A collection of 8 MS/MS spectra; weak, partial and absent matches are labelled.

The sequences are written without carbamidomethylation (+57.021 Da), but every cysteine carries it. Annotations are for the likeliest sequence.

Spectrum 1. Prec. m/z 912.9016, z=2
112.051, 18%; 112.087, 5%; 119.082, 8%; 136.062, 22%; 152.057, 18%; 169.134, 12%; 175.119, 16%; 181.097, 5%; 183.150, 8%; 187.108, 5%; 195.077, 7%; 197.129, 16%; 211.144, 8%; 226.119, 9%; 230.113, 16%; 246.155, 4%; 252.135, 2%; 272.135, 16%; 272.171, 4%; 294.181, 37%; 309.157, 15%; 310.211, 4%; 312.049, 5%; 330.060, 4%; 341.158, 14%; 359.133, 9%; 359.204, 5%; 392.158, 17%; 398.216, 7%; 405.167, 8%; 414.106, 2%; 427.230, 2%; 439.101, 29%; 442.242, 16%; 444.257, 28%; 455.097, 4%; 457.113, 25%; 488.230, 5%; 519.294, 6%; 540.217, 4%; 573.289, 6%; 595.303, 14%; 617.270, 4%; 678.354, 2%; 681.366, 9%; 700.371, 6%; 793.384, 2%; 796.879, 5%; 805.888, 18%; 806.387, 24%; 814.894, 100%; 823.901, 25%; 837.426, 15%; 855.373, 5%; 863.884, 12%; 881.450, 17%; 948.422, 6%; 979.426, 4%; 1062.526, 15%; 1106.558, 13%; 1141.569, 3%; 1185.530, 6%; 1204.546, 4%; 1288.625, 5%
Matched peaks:
y_9-H3PO4+	881.450
b_2+	230.113
y_4-H3PO4+	442.242
y_1+	175.119
b_3-H2O+	309.157
y_11-H3PO4+	1106.558
immonium R-NH3	112.087
y_4+	540.217
y_9+	979.426
y_11+	1204.546
Candidate sequences:
- TQPLT(+79.97)PQPAAAEPTS(+79.97)R, 55%
- TQPLT(+79.97)PQPAAAEPT(+79.97)SR, 20%
- T(+79.97)QPLTPQPAAAEPTS(+79.97)R, 10%
The doubt is over which residue is modified.
Neutral mass: 1823.789 Da

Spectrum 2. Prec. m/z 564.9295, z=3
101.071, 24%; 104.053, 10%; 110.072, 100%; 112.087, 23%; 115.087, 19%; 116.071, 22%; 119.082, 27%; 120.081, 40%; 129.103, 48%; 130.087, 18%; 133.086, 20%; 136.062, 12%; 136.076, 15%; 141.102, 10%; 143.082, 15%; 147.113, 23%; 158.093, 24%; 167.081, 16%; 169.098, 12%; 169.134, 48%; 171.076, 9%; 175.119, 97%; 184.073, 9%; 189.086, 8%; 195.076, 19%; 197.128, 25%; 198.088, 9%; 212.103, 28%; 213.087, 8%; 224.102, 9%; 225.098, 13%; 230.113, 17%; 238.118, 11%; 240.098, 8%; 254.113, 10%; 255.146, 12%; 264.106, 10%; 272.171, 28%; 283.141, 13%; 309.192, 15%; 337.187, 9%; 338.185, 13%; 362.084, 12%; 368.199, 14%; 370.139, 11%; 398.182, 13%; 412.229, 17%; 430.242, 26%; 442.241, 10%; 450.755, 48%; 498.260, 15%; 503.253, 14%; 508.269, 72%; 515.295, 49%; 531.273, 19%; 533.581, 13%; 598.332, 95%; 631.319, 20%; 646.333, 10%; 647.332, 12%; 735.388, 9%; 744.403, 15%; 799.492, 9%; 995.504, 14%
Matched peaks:
immonium H	110.072
y_1+	175.119
y_6+	598.332
b_2-H2O+	212.103
y_4+	430.242
y_1-NH3+	158.093
immonium Q	101.071
immonium R-NH3	112.087
y_4-H2O+	412.229
b_2+	230.113
y_9++	498.260
immonium Y	136.076
y_9+	995.504
y_7++	368.199
int PYH	398.182
int PAPA	337.187
y_7+	735.388
b_2-NH3+	213.087
Candidate sequences:
- TQS(+79.97)TSLPYHPAPASR, 50%
- TQSTS(+79.97)LPYHPAPASR, 20%
- TQST(+79.97)SLPYHPAPASR, 15%
The doubt is over which residue is modified.
Neutral mass: 1691.767 Da

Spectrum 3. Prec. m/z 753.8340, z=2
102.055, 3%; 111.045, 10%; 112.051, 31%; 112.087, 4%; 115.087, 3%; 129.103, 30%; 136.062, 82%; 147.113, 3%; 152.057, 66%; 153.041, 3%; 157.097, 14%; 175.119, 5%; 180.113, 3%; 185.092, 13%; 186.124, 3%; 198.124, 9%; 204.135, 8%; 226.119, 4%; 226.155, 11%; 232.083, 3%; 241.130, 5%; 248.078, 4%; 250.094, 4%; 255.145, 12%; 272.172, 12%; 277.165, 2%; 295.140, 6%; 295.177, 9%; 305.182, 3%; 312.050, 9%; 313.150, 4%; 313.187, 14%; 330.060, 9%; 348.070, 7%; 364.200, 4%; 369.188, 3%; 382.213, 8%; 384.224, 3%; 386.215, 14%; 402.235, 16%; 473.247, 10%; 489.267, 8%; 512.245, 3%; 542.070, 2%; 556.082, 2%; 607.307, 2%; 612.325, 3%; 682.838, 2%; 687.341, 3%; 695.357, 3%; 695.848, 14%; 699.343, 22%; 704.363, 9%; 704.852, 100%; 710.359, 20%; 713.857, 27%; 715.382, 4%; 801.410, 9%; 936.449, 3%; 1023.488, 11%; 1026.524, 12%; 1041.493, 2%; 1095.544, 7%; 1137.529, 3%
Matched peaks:
prec-H3PO4++	704.852
y_6+	699.343
b_8-H3PO4+	710.359
b_4+	386.215
y_2-NH3+	255.145
y_2+	272.172
b_11-H3PO4+	1023.488
y_4+	473.247
y_1+	175.119
immonium R-NH3	112.087
b_10-H3PO4+	936.449
b_12-H3PO4+	1137.529
b_4-NH3+	369.188
b_11-H3PO4++	512.245
immonium E	102.055
Candidate sequences:
- GATRPSAS(+79.97)PESNPR, 80%
- GATRPS(+79.97)ASPESNPR, 5%
The doubt is over which residue is modified.
Neutral mass: 1505.653 Da

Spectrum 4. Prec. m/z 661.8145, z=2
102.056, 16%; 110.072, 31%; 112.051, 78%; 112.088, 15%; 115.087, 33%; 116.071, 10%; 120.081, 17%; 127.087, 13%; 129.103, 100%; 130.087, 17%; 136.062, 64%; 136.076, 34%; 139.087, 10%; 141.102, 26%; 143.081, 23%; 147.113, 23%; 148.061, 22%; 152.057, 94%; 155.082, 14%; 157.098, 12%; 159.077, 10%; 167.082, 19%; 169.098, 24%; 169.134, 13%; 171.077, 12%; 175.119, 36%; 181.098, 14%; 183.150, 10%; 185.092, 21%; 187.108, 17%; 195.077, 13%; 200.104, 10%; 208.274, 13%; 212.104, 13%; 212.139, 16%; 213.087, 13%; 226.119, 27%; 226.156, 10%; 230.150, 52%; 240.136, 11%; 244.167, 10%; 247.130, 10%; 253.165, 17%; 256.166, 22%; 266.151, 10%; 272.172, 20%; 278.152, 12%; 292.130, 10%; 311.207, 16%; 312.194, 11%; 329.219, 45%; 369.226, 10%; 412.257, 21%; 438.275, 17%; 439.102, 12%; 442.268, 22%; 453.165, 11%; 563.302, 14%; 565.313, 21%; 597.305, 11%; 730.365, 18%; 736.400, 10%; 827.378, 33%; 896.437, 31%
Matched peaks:
y_1-H2O+	129.103
b_2+	230.150
b_3+	329.219
y_8-H3PO4+	896.437
y_1+	147.113
y_6+	730.365
y_1-NH3+	130.087
immonium E	102.056
b_2-H2O+	212.139
b_3-H2O+	311.207
b_3-NH3+	312.194
Candidate sequences:
- TKVPS(+79.97)PEEVEK, 90%
Precursor mass error: -1.7 ppm | Neutral mass: 1321.614 Da | Order taken from the database: T1-K2, P4-S5, P6-E10

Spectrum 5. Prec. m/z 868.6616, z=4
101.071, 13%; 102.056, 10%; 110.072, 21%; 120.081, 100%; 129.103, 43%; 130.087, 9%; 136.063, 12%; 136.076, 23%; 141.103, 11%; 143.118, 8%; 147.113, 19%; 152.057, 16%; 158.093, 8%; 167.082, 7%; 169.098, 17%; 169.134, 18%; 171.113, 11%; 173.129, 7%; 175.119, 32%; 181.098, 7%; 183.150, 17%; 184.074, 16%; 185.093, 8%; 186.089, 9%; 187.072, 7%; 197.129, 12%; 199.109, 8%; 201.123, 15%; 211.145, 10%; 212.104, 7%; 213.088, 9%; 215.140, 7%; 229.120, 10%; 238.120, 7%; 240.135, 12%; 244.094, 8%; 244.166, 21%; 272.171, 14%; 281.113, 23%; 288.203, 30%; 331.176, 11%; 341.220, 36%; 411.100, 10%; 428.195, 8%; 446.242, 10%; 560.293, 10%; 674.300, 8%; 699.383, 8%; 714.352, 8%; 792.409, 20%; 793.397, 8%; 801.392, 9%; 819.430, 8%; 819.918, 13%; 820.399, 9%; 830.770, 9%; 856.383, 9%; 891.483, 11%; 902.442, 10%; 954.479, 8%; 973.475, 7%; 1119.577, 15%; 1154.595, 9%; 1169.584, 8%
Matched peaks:
y_1+	175.119
y_2+	288.203
immonium H	110.072
b_8+	792.409
b_11+	1119.577
immonium Q	101.071
b_9+	891.483
y_8+	902.442
b_9++	446.242
b_11++	560.293
immonium E	102.056
y_7+	801.392
y_6+	714.352
y_1-NH3+	158.093
y_11+	1169.584
y_9+	973.475
Candidate sequences:
- RPASGPPEVIDLTQGSNNSAGSS(+79.97)PVATSSHSDIR, 40%
- RPASGPPEVIDLTQGSNNS(+79.97)AGSSPVATSSHSDIR, 15%
- RPASGPPEVIDLTQGS(+79.97)NNSAGSSPVATSSHSDIR, 10%
- RPASGPPEVIDLTQGSNNSAGS(+79.97)SPVATSSHSDIR, 10%
The doubt is over which residue is modified.
Neutral mass: 3470.617 Da

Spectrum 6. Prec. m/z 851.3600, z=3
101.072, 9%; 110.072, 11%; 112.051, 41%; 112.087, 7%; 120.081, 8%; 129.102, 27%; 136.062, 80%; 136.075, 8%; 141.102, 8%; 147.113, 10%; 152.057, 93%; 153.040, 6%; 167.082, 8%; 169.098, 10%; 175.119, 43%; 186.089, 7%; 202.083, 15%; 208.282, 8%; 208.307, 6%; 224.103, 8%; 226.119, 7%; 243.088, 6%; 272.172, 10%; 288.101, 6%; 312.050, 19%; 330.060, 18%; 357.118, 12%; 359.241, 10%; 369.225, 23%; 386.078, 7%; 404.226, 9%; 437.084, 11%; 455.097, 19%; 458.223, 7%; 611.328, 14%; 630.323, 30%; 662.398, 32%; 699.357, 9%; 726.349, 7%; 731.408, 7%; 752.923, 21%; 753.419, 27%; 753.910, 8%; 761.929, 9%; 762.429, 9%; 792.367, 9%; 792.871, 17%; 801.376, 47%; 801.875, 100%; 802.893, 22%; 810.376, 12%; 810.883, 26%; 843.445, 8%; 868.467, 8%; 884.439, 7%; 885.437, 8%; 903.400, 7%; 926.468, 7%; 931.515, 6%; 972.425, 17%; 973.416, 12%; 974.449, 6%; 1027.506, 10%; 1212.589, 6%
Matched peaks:
y_1+	175.119
b_2+	202.083
y_5+	611.328
immonium H	110.072
y_9+	1027.506
y_3+	359.241
immonium Q	101.072
y_8+	926.468
y_6+	726.349
immonium R-NH3	112.087
y_11+	1212.589
Candidate sequences:
- NSNANGNSQSQS(+79.97)ANATSIDHDAIR, 35%
- NSNANGNSQS(+79.97)QSANATSIDHDAIR, 25%
- NSNANGNS(+79.97)QSQSANATSIDHDAIR, 20%
The doubt is over which residue is modified.
Neutral mass: 2551.058 Da

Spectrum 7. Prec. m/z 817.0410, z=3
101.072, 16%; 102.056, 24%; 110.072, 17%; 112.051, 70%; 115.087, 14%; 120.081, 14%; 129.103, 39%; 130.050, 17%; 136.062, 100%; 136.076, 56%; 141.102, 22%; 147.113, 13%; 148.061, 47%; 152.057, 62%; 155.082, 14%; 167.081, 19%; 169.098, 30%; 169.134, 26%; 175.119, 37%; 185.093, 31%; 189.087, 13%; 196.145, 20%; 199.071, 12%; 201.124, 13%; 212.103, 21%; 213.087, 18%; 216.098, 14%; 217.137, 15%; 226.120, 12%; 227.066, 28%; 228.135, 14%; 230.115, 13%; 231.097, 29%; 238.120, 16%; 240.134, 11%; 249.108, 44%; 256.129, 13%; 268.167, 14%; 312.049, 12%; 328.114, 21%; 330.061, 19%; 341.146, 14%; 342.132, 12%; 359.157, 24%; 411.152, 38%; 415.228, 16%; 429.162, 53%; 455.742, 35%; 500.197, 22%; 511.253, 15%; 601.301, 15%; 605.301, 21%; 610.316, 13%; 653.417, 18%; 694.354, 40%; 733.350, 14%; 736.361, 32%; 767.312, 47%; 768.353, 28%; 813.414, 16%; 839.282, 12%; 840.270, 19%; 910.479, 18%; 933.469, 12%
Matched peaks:
immonium Y	136.076
y_1+	175.119
y_9++	455.742
immonium E	102.056
y_9+	910.479
y_8+	813.414
immonium Q	101.072
b_2+	199.071
Candidate sequences:
- (-17.03)-QSYYEASPRS(+79.97)PPLPPASPSAQR, 20%
- (-17.03)-QSY(+79.97)YEASPRSPPLPPASPSAQR, 20%
- (-17.03)-QSYY(+79.97)EASPRSPPLPPASPSAQR, 10%
- (-17.03)-QSYYEAS(+79.97)PRSPPLPPASPSAQR, 10%
The doubt is over which residue is modified.
Neutral mass: 2448.101 Da

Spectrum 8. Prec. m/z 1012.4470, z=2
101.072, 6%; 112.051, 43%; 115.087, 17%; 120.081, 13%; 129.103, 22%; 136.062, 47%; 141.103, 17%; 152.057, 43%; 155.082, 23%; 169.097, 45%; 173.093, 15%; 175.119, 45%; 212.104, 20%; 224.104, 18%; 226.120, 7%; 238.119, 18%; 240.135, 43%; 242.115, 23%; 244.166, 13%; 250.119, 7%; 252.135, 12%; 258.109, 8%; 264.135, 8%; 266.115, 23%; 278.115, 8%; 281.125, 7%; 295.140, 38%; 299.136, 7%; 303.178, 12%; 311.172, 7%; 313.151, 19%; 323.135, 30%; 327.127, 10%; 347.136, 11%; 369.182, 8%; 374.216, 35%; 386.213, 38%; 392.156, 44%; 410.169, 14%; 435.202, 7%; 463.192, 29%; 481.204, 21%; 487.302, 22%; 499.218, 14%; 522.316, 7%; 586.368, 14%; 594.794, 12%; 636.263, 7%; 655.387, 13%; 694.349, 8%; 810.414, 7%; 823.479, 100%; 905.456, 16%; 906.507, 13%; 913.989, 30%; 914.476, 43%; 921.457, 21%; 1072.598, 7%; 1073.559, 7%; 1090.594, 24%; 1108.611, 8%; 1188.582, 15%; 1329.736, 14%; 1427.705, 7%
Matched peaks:
y_8-H3PO4+	823.479
y_1+	175.119
int APA	240.135
y_3+	374.216
b_4-H2O+	323.135
b_3-H2O+	266.115
int PGS	242.115
y_4+	487.302
b_6-H2O+	481.204
y_8+	921.457
int GPG	212.104
int PGSA	313.151
int PGS-H2O	224.104
y_11-H3PO4+	1188.582
b_5-H2O+	410.169
y_5+	586.368
b_6+	499.218
y_6-H3PO4+	655.387
y_11-H3PO4++	594.794
y_2+	303.178
int APAA	311.172
int GPGS	299.136
y_14-H3PO4+	1427.705
immonium Q	101.072
Candidate sequences:
- EGPGSAPAAPST(+79.97)PAS(+79.97)VIAQR, 50%
- EGPGSAPAAPS(+79.97)TPAS(+79.97)VIAQR, 35%
The doubt is over which residue is modified.
Neutral mass: 2022.879 Da

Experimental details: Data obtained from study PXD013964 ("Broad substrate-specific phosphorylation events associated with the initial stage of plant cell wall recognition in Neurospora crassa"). The sample was taken from Neurospora crassa. Proteins were proteolysed with trypsin. Instrument for these spectra: Q Exactive.